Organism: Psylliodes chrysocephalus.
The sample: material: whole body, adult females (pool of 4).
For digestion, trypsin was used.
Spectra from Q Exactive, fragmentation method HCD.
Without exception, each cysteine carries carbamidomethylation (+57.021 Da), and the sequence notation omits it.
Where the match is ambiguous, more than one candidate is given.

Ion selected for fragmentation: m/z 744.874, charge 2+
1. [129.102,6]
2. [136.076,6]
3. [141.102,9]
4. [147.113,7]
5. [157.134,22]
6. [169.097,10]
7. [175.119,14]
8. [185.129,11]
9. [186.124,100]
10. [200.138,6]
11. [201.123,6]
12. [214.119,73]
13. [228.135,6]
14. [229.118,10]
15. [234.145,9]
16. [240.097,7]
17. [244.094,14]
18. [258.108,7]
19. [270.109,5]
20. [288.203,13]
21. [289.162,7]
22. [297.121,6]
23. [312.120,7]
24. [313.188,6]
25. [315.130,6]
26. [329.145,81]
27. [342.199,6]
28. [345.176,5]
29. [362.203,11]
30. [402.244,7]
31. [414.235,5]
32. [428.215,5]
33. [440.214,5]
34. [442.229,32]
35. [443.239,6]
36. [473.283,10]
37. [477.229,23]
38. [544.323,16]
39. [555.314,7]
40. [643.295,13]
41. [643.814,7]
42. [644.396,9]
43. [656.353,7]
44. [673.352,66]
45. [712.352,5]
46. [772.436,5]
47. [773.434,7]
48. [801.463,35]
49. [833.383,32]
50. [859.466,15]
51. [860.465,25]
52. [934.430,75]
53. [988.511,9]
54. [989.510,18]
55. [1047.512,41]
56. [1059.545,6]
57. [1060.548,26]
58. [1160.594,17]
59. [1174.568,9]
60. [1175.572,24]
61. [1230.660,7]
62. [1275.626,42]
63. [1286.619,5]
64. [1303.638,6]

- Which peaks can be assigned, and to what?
  147.113 y1 +K, 234.145 y2 +S, 362.203 y3 +Q, 477.229 y4 +D, 673.352 y6 +PV, 833.383 y7 +C, 934.430 y8 +T, 1047.512 y9 +L, 1160.594 y10 +L, 1275.626 y11 +D, 214.119 b2 +NV, 329.145 b3 +D, 442.229 b4 +L, 555.314 b5 +L, 129.102 y1-H2O, 345.176 y3-NH3, 312.120 b3-NH3, 186.124 a2, 414.235 a4, 201.123 int DL-CO, 229.118 int DL, 244.094 int DQ, 342.199 int DLL, 440.214 int PVDQ

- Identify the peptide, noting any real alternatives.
  #1 NVDLLTCPVDQSK, 0.99

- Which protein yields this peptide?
  Cysteine proteinase (PSYICH_LOCUS10992, A0A9P0D6J4), residues 219 to 231.

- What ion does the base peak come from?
  The peak at m/z 186.124 belongs to a2, i.e. the first 2 residues (NV), charge 1+, minus CO.